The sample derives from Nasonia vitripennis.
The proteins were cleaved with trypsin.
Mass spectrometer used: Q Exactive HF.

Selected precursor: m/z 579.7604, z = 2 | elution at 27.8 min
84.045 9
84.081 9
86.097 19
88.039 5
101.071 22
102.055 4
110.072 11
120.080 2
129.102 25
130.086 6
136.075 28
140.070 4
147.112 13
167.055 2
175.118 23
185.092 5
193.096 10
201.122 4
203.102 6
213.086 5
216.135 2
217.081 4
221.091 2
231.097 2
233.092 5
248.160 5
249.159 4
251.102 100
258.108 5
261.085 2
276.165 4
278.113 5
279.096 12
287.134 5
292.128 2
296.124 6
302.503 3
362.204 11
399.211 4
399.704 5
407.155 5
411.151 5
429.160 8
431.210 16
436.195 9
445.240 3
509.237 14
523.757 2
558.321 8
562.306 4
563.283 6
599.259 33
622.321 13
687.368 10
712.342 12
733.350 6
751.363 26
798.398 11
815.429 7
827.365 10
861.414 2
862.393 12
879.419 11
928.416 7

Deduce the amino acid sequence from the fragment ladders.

The 2+ precursor at m/z 579.7604 corresponds to a neutral mass of 1157.506 Da.

y ions in order from the C-terminus, measured from water plus a proton (19.018):
y1 175.118: +156.100 = R
y2 276.165: +101.047 = T
y3 436.195: +160.030 = C(+57.02)
y4 599.259: +163.064 = Y
y5 712.342: +113.083 = L/I
y6 827.365: +115.023 = D
y7 928.416: +101.051 = T
Step from the final y ion to the whole peptide (MH+): 230.10 = maybe E + T, or M + V; order not shown

What the steps support is [230.10]TDLYC[+57.0215]TR; they leave the rest open. Any L could be I.

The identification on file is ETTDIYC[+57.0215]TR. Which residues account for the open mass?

230.10: ET, 230.090 by calculation
Peptide mass: 1157.502 Da (calculated).

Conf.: confident
Fragment assignments: 84.045 (Imm-E-H2O) | 86.097 (Imm-L/I) | 88.039 (Imm-D) | 102.055 (a(1)) | 136.075 (Imm-Y) | 175.118 (y(1)) | 203.102 (a(2)) | 213.086 (b(2)-H2O) | 231.097 (b(2)) | 276.165 (y(2)) | 429.160 (b(4)-H2O) | 431.210 (internal TTDI) | 436.195 (y(3)) | 599.259 (y(4)) | 712.342 (y(5)) | 827.365 (y(6)) | 928.416 (y(7))
Likely also present: DYQELM[+15.9949]NTK (2+, m/z 579.26): 147.112 (y(1)) | 248.160 (y(2)) | 279.096 (b(2)) | 362.204 (y(3)) | 407.155 (b(3)) | 509.237 (y(4)) | 622.321 (y(5)) | 751.363 (y(6)) | 879.419 (y(7))